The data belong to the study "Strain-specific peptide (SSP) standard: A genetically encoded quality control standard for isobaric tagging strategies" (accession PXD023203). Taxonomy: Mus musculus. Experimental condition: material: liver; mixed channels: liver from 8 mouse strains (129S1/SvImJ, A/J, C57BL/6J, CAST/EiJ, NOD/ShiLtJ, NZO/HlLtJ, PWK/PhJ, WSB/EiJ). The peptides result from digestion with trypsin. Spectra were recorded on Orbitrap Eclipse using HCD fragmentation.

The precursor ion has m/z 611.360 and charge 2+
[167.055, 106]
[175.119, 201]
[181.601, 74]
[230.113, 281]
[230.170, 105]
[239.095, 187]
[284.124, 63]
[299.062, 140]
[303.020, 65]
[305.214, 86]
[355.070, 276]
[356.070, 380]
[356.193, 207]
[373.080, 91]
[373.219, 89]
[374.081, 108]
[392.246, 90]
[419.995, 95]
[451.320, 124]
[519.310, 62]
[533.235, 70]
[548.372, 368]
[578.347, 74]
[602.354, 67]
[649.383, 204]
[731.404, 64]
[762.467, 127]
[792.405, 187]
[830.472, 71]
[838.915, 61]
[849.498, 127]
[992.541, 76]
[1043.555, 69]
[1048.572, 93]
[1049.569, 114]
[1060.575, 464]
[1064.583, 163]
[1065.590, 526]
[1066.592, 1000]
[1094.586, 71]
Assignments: 175.12 [y1] | 305.21 [cleaved tag] | 356.19 [y3-NH3] | 373.22 [y3] | 392.25 [b1] | 578.35 [b3] | 602.35 [precursor-H2O²⁺] | 649.38 [b4] | 731.40 [y7] | 762.47 [b5] | 830.47 [y8] | 849.50 [b6]
Best match: [TMTpro]-SVSALSPTR (confident)
Chemical formula: C46[13C]7H93N13[15N]2O17 | Theoretical neutral mass: 1220.7049 Da | Cleavages seen: 7 of 8 | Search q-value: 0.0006 | Neutral mass: 1220.705 Da | Order taken from the database: P7-T8